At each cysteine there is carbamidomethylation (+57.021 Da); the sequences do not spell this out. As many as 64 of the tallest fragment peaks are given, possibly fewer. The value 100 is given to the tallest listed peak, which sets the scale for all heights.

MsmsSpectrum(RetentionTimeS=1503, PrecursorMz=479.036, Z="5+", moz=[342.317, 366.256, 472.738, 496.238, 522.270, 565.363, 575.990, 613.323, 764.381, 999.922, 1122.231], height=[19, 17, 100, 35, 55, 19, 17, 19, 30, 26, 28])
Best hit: LEEAHHLNVPSGVEDSTEKDGK
Probability: 0.60
Matched peaks:
- 472.738: b8^2
- 522.270: b9^2
- 764.381: y7

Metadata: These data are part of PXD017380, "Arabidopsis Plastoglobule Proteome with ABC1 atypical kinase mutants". Source species: Arabidopsis thaliana. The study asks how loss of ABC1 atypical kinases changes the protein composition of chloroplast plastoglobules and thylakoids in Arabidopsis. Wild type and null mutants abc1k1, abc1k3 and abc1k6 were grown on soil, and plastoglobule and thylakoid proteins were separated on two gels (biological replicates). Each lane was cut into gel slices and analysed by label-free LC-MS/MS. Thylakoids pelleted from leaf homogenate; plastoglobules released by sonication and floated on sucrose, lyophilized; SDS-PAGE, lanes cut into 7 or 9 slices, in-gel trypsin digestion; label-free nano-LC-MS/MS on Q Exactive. Recorded for this sample: strain: Col-0; time: 2.5 weeks growth; medium: soil, 16 hour photoperiod. Digestion of the proteins employed trypsin. Data were collected on Q Exactive.